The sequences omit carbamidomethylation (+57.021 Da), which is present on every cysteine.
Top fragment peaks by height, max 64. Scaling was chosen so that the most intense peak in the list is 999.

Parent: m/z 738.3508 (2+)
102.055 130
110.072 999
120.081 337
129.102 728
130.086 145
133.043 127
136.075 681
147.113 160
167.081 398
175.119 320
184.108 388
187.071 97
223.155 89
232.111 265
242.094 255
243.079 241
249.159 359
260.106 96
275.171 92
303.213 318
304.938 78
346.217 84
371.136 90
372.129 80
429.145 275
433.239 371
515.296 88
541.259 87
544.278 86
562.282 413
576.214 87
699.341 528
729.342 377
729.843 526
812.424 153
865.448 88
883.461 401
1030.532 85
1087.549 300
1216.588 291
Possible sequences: {"QMEGFALHEGTGAK": "99%"}
Modified residues: none
Theoretical neutral mass: 1474.6875 Da
Precursor error: -0.3 ppm
Bonds covered: 10 of 13
Neutral mass: 1474.687 Da
Order not fixed by the main ion series: Q1-M2, G10-T11, G12-A13
Peak assignments: 147.113 [y_1]; 275.171 [y_3]; 433.239 [y_5]; 562.282 [y_6]; 699.341 [y_7]; 812.424 [y_8]; 883.461 [y_9]; 1030.532 [y_10]; 1087.549 [y_11]; 544.278 [y_11²⁺]; 1216.588 [y_12]; 260.106 [b_2]; 129.102 [y_1-H2O]; 130.086 [y_1-NH3]; 865.448 [y_9-H2O]; 242.094 [b_2-H2O]; 243.079 [b_2-NH3]; 371.136 [b_3-H2O]; 429.145 [b_4-NH3]; 576.214 [b_5-NH3]; 232.111 [a_2]; 729.342 [prec-H2O²⁺]; 729.843 [prec-NH3²⁺]; 187.071 [int. EG]; 102.055 [immonium E]; 110.072 [immonium H]; 120.081 [immonium F]

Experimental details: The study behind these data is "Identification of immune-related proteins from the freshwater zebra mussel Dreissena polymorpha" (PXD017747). The sample originates from Dreissena polymorpha. Digestion enzyme: trypsin. Note that the instrument was Q Exactive HF.